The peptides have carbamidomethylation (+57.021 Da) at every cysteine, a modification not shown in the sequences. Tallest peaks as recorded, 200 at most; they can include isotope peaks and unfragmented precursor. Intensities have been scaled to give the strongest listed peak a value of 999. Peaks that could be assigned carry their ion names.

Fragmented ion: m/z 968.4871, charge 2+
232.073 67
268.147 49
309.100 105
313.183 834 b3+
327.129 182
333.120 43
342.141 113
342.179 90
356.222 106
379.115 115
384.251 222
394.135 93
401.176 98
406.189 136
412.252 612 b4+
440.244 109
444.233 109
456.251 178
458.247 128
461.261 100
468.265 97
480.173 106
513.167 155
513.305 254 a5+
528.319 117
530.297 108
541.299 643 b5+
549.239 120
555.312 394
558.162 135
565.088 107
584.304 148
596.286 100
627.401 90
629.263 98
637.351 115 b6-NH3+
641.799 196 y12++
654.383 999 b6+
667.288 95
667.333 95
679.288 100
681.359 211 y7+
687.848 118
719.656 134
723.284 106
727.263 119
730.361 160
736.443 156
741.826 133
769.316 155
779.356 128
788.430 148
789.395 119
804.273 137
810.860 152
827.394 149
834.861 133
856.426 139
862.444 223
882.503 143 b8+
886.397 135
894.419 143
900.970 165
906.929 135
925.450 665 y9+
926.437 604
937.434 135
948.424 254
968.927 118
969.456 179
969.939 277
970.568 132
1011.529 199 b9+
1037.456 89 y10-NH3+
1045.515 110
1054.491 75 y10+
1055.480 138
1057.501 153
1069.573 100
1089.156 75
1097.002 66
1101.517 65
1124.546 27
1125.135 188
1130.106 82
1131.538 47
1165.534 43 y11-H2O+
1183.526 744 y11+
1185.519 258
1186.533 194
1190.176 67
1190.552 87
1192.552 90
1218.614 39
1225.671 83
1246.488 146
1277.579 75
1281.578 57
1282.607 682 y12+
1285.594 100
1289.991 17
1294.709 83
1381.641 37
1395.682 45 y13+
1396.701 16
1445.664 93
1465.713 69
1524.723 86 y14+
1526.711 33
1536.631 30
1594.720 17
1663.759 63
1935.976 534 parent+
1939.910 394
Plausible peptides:
- VVNVEIVEEPM(+15.99)SYIGGGK	highly likely, 90%
PTMs: oxidation on M11; Theoretical neutral mass: 1934.9659 Da; Explained intensity: 38%; Cleavages seen: 8 of 17; Protein match: Synemin (Synm, Q70IV5); Residues: 745-762; Species: Mus musculus; Order not shown by the fragments: V1-N3, P10-M11, S12-K18

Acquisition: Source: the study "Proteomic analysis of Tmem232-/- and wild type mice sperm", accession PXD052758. Species sampled: Mus musculus. Sample conditions: material: sperm from caudal epididymis; time: 8 weeks old; multiplexed genotypes: Tmem232 knockout and wild type. Protein cleavage by trypsin. Analysis was carried out on timsTOF Pro. Fragment m/z values are singly charged equivalents where a charge could be assigned, and as recorded otherwise.